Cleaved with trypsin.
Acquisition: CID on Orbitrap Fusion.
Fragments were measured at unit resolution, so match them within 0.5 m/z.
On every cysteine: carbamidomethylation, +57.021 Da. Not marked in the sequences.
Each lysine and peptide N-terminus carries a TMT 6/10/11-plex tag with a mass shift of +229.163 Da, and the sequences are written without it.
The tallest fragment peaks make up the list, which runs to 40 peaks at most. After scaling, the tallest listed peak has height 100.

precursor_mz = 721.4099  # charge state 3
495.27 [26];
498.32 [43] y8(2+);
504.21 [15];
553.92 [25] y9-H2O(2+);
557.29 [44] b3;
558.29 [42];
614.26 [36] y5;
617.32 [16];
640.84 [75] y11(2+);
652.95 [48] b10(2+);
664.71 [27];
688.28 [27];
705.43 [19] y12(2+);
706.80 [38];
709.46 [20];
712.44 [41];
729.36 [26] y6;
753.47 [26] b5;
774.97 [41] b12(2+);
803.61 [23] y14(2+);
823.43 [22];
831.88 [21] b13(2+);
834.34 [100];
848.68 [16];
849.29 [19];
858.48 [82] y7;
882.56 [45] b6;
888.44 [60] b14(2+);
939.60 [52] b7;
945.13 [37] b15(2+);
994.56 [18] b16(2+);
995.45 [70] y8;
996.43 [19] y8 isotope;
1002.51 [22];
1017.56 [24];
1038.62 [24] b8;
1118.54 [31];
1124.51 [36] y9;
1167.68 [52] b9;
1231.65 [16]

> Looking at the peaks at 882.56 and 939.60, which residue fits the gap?
Subtraction gives 57.04, which matches the residue mass of glycine (G) (57.02).

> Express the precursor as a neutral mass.
The calculation (m/z − 1.00728) × 3 returns 2161.208 Da.

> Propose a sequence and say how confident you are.
LLTPVEGVEHEDNLIVR
Confidence: 99%

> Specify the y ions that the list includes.
y5, y6, y7, y8, y9, y11, y12 and y14.

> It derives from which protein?
4-diphosphocytidyl-2-C-methyl-D-erythritol kinase (ispE, P62616), residues 53 to 69.

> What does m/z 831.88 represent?
m/z 831.88 is b13(2+): the first 13 residues (LLTPVEGVEHEDN), charge 2+.

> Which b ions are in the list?
b3, b5, b6, b7, b8, b9, b10, b12, b13, b14, b15 and b16.